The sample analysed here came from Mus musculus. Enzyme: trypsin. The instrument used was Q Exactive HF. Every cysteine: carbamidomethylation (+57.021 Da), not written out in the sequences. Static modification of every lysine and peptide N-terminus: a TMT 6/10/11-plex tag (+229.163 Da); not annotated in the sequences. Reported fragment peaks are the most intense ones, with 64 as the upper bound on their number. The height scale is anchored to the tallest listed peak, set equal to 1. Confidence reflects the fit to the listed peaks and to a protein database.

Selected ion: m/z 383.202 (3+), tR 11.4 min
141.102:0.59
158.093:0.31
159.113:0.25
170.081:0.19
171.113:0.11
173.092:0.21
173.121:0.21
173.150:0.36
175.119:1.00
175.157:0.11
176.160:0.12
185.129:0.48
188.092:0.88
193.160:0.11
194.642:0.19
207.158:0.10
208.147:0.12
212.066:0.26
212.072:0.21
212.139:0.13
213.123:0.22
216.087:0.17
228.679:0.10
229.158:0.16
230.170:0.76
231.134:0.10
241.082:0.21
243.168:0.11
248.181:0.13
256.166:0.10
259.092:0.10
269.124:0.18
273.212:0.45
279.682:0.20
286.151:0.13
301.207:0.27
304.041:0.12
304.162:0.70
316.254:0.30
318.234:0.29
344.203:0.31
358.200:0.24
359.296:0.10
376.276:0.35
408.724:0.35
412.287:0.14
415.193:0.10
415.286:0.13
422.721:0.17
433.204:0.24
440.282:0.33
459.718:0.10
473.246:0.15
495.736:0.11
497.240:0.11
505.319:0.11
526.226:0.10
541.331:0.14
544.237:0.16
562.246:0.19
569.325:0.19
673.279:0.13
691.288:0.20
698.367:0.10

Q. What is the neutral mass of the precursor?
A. M = (m/z − 1.00728) × 3 = 1146.584 Da.

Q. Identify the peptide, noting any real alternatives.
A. AREEEER (prob. 0.99)

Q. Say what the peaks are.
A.
175.119  y1
304.162  y2
433.204  y3
562.246  y4
691.288  y5
301.207  b1
229.158  b2 2+
358.200  b4 2+
422.721  b5 2+
158.093  y1-NH3
286.151  y2-H2O
415.193  y3-H2O
544.237  y4-H2O
673.279  y5-H2O
440.282  b2-NH3
569.325  b3-NH3
698.367  b4-NH3
273.212  a1
230.170  cleaved tag

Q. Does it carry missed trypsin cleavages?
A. Cleavage did not occur after R2; the total is 1.

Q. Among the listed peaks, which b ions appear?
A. b1, b2, b4 and b5.

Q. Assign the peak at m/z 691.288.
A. m/z 691.288 represents y5, namely the last 5 residues (EEEER), charge 1+.